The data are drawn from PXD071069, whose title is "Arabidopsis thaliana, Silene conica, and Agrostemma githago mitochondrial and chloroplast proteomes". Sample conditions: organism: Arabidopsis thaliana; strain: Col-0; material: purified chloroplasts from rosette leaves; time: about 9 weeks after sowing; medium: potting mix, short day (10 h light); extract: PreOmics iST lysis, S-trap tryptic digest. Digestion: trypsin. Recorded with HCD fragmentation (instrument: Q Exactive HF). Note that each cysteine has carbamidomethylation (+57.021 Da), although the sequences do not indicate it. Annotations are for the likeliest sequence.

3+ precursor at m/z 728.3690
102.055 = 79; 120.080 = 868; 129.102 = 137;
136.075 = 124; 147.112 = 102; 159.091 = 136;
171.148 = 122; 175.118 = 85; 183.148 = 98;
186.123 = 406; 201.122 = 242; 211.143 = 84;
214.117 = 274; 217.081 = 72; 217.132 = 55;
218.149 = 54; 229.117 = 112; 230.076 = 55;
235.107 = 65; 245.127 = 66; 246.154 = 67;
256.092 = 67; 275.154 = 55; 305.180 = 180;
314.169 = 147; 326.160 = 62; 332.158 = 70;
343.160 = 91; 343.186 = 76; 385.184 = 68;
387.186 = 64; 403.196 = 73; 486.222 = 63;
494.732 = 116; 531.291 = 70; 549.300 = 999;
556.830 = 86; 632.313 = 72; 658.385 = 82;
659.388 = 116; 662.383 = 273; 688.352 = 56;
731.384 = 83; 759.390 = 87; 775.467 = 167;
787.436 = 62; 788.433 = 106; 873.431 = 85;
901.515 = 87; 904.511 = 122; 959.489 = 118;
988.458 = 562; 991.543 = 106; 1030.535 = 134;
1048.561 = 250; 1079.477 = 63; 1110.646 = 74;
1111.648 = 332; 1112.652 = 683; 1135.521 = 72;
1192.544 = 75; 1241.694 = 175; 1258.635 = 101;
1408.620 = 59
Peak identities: imm E (102.055) | imm F (120.080) | y1-H2O (129.102) | y1 (147.112) | imm W (159.091) | IP-CO internal (183.148) | y2-NH3 (201.122) | IP internal (211.143) | SE internal (217.081) | FP-CO internal (217.132) | y2 (218.149) | ND internal (230.076) | FS internal (235.107) | FP internal (245.127) | y5²⁺ (275.154) | y3 (305.180) | b2-NH3 (326.160) | PFS internal (332.158) | b2 (343.186) | GSEI internal (387.186) | PFSA internal (403.196) | b8-NH3²⁺ (486.222) | b8²⁺ (494.732) | y5-H2O (531.291) | y5 (549.300) | y6 (662.383) | b5 (688.352) | b6 (759.390) | y7 (775.467) | b7 (873.431) | y8 (904.511) | b8 (988.458) | y9 (991.543) | y10 (1048.561) | b9 (1135.521) | b10 (1192.544) | b12 (1408.620)
What it could be: {"WRFPTANDFGSEIIPFSAK": "99%"}
Chemical formula: C103H147N25O28
Calculated mass: 2182.0847 Da
Precursor error: +0.2 ppm
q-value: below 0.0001
Stretches of unproven order: W1-R2, F3-T5, P15-F16